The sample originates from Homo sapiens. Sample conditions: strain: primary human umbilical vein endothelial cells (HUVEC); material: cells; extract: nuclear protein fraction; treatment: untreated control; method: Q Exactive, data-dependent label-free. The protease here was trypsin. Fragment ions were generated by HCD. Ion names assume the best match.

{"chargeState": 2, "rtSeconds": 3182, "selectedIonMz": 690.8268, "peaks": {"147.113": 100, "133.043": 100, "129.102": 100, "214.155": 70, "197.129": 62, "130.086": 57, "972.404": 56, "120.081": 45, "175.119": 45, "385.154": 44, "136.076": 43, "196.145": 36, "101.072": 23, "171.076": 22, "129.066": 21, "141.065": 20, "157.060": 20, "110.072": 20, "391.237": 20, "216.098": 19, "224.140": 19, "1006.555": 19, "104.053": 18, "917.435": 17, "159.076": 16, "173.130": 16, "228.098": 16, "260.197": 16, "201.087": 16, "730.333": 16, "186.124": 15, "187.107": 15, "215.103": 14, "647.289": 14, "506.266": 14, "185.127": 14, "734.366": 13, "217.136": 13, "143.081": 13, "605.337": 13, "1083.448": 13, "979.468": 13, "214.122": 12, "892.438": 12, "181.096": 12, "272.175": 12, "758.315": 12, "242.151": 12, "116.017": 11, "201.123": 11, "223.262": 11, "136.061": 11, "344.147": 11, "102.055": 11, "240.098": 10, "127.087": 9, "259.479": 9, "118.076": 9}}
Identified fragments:
147.113 → y_1
260.197 → y_2
391.237 → y_3
506.266 → y_4
605.337 → y_5
734.366 → y_6
892.438 → y_8
979.468 → y_9
242.151 → b_2
647.289 → b_6
129.102 → y_1-18
130.086 → y_1-17
224.140 → b_2-18
385.154 → b_3-17
758.315 → b_7-18
972.404 → b_9-18
101.072 → a_1
214.155 → a_2
344.147 → EVD internal
102.055 → immonium E
104.053 → immonium M
133.043 → immonium C(cam)
Candidates, best first: {"QLC[Carbamidomethyl]SSAEVDMIK": "secure"}
Modifications: carbamidomethylation on C3
Calculated mass: 1379.6425 Da
Error: -2.5 ppm
Share of listed intensity explained: 52%
Cleavages seen: 9 of 11
Protein match: Dedicator of cytokinesis protein 9 (DOCK9, Q9BZ29)
Organism: Homo sapiens
Precursor neutral mass: 1379.639 Da
Stretches of unproven order: Q1-L2, S5-A6